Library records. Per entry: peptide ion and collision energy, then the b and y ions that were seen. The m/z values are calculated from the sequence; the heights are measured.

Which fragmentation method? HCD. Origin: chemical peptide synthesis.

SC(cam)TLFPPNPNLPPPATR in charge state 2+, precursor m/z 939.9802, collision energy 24
Mz = 349.118 I = 38 id = b3, Mz = 462.202 I = 62 id = b4, Mz = 609.270 I = 65 id = b5, Mz = 635.849 I = 999 id = y12(2+), Mz = 638.362 I = 198 id = y6, Mz = 709.383 I = 100 id = y13(2+), Mz = 816.449 I = 32 id = y15(2+), Mz = 917.419 I = 28 id = b8
Mz = 962.542 I = 106 id = y9, Mz = 1173.637 I = 46 id = y11, Mz = 1241.598 I = 77 id = b11, Mz = 1270.690 I = 619 id = y12, Mz = 1417.759 I = 58 id = y13

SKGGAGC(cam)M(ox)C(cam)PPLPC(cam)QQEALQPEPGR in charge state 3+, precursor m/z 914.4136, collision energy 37
Mz = 175.119 I = 216 id = y1, Mz = 329.193 I = 939 id = y3, Mz = 458.236 I = 49 id = y4, Mz = 555.289 I = 999 id = y5, Mz = 683.347 I = 178 id = y6, Mz = 765.302 I = 76 id = b8, Mz = 796.431 I = 255 id = y7, Mz = 867.468 I = 457 id = y8
Mz = 925.332 I = 190 id = b9, Mz = 996.511 I = 371 id = y9, Mz = 1124.569 I = 180 id = y10, Mz = 1232.522 I = 153 id = b12, Mz = 1252.628 I = 94 id = y11, Mz = 1509.711 I = 326 id = y13

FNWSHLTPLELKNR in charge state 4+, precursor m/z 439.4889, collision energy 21
Mz = 175.119 I = 56 id = y1, Mz = 209.132 I = 22 id = y3(2+), Mz = 262.119 I = 167 id = b2, Mz = 265.674 I = 223 id = y4(2+), Mz = 289.162 I = 23 id = y2, Mz = 324.194 I = 33 id = y8(3+), Mz = 336.648 I = 29 id = b5(2+), Mz = 407.575 I = 123 id = y10(3+)
Mz = 417.257 I = 61 id = y3, Mz = 436.586 I = 255 id = y11(3+), Mz = 443.714 I = 33 id = b7(2+), Mz = 485.788 I = 132 id = y8(2+), Mz = 498.612 I = 999 id = y12(3+), Mz = 536.627 I = 906 id = y13(3+), Mz = 542.330 I = 98 id = y9(2+), Mz = 610.859 I = 96 id = y10(2+)
Mz = 654.375 I = 65 id = y11(2+), Mz = 659.383 I = 38 id = y5

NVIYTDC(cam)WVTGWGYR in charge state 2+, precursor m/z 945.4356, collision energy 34
Mz = 175.119 I = 417 id = y1, Mz = 214.119 I = 999 id = b2, Mz = 327.203 I = 373 id = b3, Mz = 395.204 I = 262 id = y3, Mz = 581.283 I = 79 id = y4, Mz = 638.305 I = 323 id = y5, Mz = 739.352 I = 460 id = y6, Mz = 838.421 I = 271 id = y7
Mz = 1024.500 I = 199 id = y8, Mz = 1184.531 I = 538 id = y9, Mz = 1299.557 I = 376 id = y10, Mz = 1400.605 I = 543 id = y11, Mz = 1563.669 I = 549 id = y12, Mz = 1676.753 I = 79 id = y13

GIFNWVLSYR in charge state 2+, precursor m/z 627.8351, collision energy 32
Mz = 171.113 I = 182 id = b2, Mz = 175.119 I = 155 id = y1, Mz = 318.181 I = 80 id = b3, Mz = 338.182 I = 89 id = y2, Mz = 412.227 I = 12 id = y6(2+), Mz = 425.214 I = 393 id = y3, Mz = 432.224 I = 38 id = b4, Mz = 538.298 I = 865 id = y4
Mz = 618.303 I = 53 id = b5, Mz = 637.367 I = 999 id = y5, Mz = 717.372 I = 13 id = b6, Mz = 823.446 I = 833 id = y6, Mz = 937.489 I = 690 id = y7, Mz = 1084.557 I = 523 id = y8

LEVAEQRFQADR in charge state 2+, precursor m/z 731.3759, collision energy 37
Mz = 175.119 I = 999 id = y1, Mz = 243.134 I = 877 id = b2, Mz = 290.146 I = 62 id = y2, Mz = 342.202 I = 176 id = b3, Mz = 361.183 I = 92 id = y3, Mz = 396.709 I = 17 id = y6(2+), Mz = 413.239 I = 50 id = b4, Mz = 460.738 I = 412 id = y7(2+)
Mz = 489.242 I = 94 id = y4, Mz = 525.260 I = 21 id = y8(2+), Mz = 542.282 I = 31 id = b5, Mz = 560.778 I = 49 id = y9(2+), Mz = 610.313 I = 415 id = y10(2+), Mz = 636.310 I = 223 id = y5, Mz = 670.341 I = 9 id = b6, Mz = 674.834 I = 56 id = y11(2+)
Mz = 826.442 I = 54 id = b7, Mz = 973.510 I = 45 id = b8, Mz = 1101.569 I = 39 id = b9, Mz = 1120.549 I = 13 id = y9, Mz = 1172.606 I = 26 id = b10, Mz = 1287.633 I = 381 id = b11

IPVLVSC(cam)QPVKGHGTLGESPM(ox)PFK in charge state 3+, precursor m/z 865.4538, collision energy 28
Mz = 147.113 I = 76 id = y1, Mz = 211.144 I = 488 id = b2, Mz = 310.213 I = 999 id = b3, Mz = 391.234 I = 354 id = y3, Mz = 423.297 I = 378 id = b4, Mz = 522.365 I = 185 id = b5, Mz = 635.322 I = 75 id = y5, Mz = 687.330 I = 60 id = y13(2+)
Mz = 722.354 I = 117 id = y6, Mz = 751.377 I = 75 id = y14(2+), Mz = 800.911 I = 51 id = y15(2+), Mz = 849.438 I = 241 id = y16(2+), Mz = 897.486 I = 67 id = b8, Mz = 908.418 I = 140 id = y8, Mz = 993.482 I = 69 id = y18(2+), Mz = 1021.502 I = 86 id = y9
Mz = 1036.998 I = 374 id = y19(2+), Mz = 1102.564 I = 159 id = b21(2+), Mz = 1143.074 I = 147 id = y21(2+), Mz = 1179.571 I = 97 id = y11, Mz = 1192.609 I = 108 id = y22(2+), Mz = 1373.652 I = 87 id = y13

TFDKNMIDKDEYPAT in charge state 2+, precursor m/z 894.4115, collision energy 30
Mz = 191.103 I = 47 id = y2, Mz = 249.123 I = 73 id = b2, Mz = 288.155 I = 999 id = y3, Mz = 364.150 I = 82 id = b3, Mz = 451.219 I = 85 id = y4, Mz = 492.245 I = 27 id = b4, Mz = 604.784 I = 70 id = b10(2+), Mz = 606.288 I = 133 id = b5
Mz = 669.306 I = 56 id = b11(2+), Mz = 712.840 I = 35 id = y12(2+), Mz = 737.329 I = 163 id = b6, Mz = 750.837 I = 57 id = b12(2+), Mz = 770.353 I = 34 id = y13(2+), Mz = 799.364 I = 49 id = b13(2+), Mz = 823.383 I = 41 id = y7, Mz = 834.882 I = 90 id = b14(2+)
Mz = 850.413 I = 134 id = b7, Mz = 938.410 I = 71 id = y8, Mz = 965.440 I = 106 id = b8, Mz = 1051.494 I = 44 id = y9, Mz = 1093.535 I = 41 id = b9, Mz = 1182.535 I = 36 id = y10, Mz = 1208.562 I = 42 id = b10, Mz = 1296.578 I = 46 id = y11
Mz = 1337.604 I = 104 id = b11, Mz = 1500.667 I = 358 id = b12

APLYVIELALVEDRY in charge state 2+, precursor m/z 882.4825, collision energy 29
Mz = 169.097 I = 506 id = b2, Mz = 182.081 I = 7 id = y1, Mz = 282.181 I = 610 id = b3, Mz = 338.182 I = 241 id = y2, Mz = 445.245 I = 659 id = b4, Mz = 453.209 I = 199 id = y3, Mz = 544.313 I = 682 id = b5, Mz = 582.252 I = 307 id = y4
Mz = 610.830 I = 5 id = y10(2+), Mz = 657.397 I = 233 id = b6, Mz = 681.320 I = 329 id = y5, Mz = 786.440 I = 203 id = b7, Mz = 791.946 I = 42 id = b14(2+), Mz = 794.404 I = 425 id = y6, Mz = 846.964 I = 61 id = y14(2+), Mz = 865.441 I = 629 id = y7
Mz = 899.524 I = 158 id = b8, Mz = 970.561 I = 110 id = b9, Mz = 978.525 I = 442 id = y8, Mz = 1083.645 I = 40 id = b10, Mz = 1107.568 I = 702 id = y9, Mz = 1182.713 I = 15 id = b11, Mz = 1220.652 I = 999 id = y10, Mz = 1319.721 I = 570 id = y11
Mz = 1482.784 I = 336 id = y12, Mz = 1595.868 I = 120 id = y13, Mz = 1692.921 I = 4 id = y14

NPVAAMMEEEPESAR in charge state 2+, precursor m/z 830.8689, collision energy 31
Mz = 175.119 I = 131 id = y1, Mz = 212.103 I = 326 id = b2, Mz = 246.156 I = 25 id = y2, Mz = 311.171 I = 507 id = b3, Mz = 333.188 I = 114 id = y3, Mz = 382.208 I = 409 id = b4, Mz = 453.246 I = 341 id = b5, Mz = 559.283 I = 591 id = y5
Mz = 584.286 I = 121 id = b6, Mz = 688.326 I = 256 id = y6, Mz = 715.327 I = 28 id = b7, Mz = 773.847 I = 27 id = y14(2+), Mz = 817.369 I = 275 id = y7, Mz = 946.411 I = 486 id = y8, Mz = 1077.452 I = 721 id = y9, Mz = 1208.492 I = 677 id = y10
Mz = 1279.529 I = 781 id = y11, Mz = 1350.566 I = 999 id = y12, Mz = 1449.635 I = 132 id = y13

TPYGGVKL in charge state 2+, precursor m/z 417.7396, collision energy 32
Mz = 132.102 I = 281 id = y1, Mz = 199.108 I = 318 id = b2, Mz = 260.197 I = 683 id = y2, Mz = 318.689 I = 37 id = y6(2+), Mz = 352.192 I = 28 id = b7(2+), Mz = 359.265 I = 63 id = y3, Mz = 362.171 I = 66 id = b3, Mz = 367.216 I = 999 id = y7(2+)
Mz = 416.287 I = 105 id = y4, Mz = 419.193 I = 39 id = b4, Mz = 473.308 I = 779 id = y5, Mz = 476.214 I = 127 id = b5, Mz = 575.282 I = 95 id = b6, Mz = 636.372 I = 931 id = y6, Mz = 703.377 I = 33 id = b7, Mz = 733.424 I = 215 id = y7

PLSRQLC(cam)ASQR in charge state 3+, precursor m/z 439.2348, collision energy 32
Mz = 175.119 I = 122 id = y1, Mz = 211.144 I = 31 id = b2, Mz = 291.672 I = 29 id = b5(2+), Mz = 303.178 I = 15 id = y2, Mz = 348.214 I = 10 id = b6(2+), Mz = 390.210 I = 76 id = y3, Mz = 428.229 I = 9 id = b7(2+), Mz = 454.277 I = 14 id = b4
Mz = 461.247 I = 126 id = y4, Mz = 509.764 I = 37 id = y8(2+), Mz = 553.280 I = 901 id = y9(2+), Mz = 582.336 I = 29 id = b5, Mz = 609.822 I = 999 id = y10(2+), Mz = 621.277 I = 132 id = y5, Mz = 695.420 I = 14 id = b6, Mz = 734.361 I = 52 id = y6
Mz = 862.420 I = 51 id = y7